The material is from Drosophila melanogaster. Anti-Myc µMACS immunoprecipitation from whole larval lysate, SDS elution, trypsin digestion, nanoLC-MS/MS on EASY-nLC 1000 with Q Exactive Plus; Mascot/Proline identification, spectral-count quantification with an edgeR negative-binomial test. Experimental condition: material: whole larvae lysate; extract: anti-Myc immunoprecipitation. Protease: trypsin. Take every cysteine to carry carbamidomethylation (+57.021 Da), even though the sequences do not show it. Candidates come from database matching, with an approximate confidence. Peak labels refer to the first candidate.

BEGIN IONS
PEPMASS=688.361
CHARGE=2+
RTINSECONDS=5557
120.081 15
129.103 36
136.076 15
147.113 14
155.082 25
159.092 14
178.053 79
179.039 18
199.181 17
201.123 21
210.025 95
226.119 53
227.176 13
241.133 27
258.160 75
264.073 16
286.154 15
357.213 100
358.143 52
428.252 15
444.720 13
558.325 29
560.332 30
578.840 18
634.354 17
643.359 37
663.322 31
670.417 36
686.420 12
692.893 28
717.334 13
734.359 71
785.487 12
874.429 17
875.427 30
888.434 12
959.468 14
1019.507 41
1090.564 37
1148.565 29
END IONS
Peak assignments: y4 (357.213) | y5 (428.252) | y12 (1090.564) | b2 (286.154) | b10 (1019.507) | a2 (258.160) | internal-APG (226.119) | immonium W (159.092)
Peptide: WVPASHGNVAPGAL
Certainty: 60%
Alternative assignments: none